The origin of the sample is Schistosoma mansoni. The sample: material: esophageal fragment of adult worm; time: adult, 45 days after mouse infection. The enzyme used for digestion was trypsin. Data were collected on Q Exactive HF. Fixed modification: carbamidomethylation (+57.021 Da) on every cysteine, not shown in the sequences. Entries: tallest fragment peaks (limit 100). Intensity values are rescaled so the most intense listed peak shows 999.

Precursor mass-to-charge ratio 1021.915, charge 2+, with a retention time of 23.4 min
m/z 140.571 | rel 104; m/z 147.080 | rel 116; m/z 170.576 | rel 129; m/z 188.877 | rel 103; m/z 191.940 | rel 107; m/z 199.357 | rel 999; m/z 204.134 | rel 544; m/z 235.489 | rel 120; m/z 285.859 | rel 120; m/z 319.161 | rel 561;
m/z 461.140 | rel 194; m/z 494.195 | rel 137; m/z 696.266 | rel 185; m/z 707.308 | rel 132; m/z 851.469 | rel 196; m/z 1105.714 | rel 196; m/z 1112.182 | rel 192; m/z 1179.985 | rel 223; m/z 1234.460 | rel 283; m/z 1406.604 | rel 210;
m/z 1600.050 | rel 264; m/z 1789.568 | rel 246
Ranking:
1) TNNDHNIDNNNDDDIDGK (0.60)
2) other (0.40)
Precursor neutral mass: 2041.815 Da
Peak annotations: 204.134 -> y2; 319.161 -> y3; 1234.460 -> y11; 696.266 -> b6; 494.195 -> y9-H2O++